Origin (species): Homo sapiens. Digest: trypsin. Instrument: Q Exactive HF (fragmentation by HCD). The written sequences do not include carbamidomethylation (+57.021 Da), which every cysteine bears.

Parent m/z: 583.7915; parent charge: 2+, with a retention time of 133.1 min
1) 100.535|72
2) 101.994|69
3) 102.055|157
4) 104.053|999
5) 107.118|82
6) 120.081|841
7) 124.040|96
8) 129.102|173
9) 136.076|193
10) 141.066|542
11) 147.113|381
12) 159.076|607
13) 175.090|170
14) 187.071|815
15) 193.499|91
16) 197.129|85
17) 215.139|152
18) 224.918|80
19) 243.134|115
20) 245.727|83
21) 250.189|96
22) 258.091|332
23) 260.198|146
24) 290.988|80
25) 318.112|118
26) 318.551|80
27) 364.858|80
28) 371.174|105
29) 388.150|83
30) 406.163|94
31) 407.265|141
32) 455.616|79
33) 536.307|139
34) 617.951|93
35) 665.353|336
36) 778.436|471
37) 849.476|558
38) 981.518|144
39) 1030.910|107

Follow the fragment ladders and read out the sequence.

Precursor neutral mass is 1165.568 Da (m/z 583.7915, charge state 2+).

y series | from C-terminus | start H2O + H+ (19.018):
y1 147.113: +128.095 = K
y2 260.198: +113.085 = L/I
y3 407.265: +147.067 = F
y4 536.307: +129.042 = E
y5 665.353: +129.046 = E
y6 778.436: +113.083 = L/I
y7 849.476: +71.040 = A
Spacing between the final y ion and MH+: 317.10 = a gap (residues unknown)

The b ladder begins at 1.007 (a proton) and is read from the N-terminus:
b? 187.071: +186.064 = possibly W, or A + D, or E + G (order not shown)
b? 318.112: +131.041 = M

Reading, N- to C-terminus: <gap 186.064>MALEEFLK (unresolved stretches are given as masses). I and L are not distinguished.

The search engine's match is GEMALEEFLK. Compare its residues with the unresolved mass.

The gap of 186.064 is GE, calculated 186.064.
Peptide mass: 1165.569 Da (calculated).

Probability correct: 99%
Fragment assignments: 102.055 imm(E); 104.053 imm(M); 120.081 imm(F); 129.102 y1-H2O; 147.113 y1; 159.076 a2; 187.071 b2; 215.139 internal LE-CO; 243.134 internal LE; 260.198 y2; 318.112 b3; 388.150 internal EEF-H2O; 406.163 internal EEF; 407.265 y3; 536.307 y4; 665.353 y5; 778.436 y6; 849.476 y7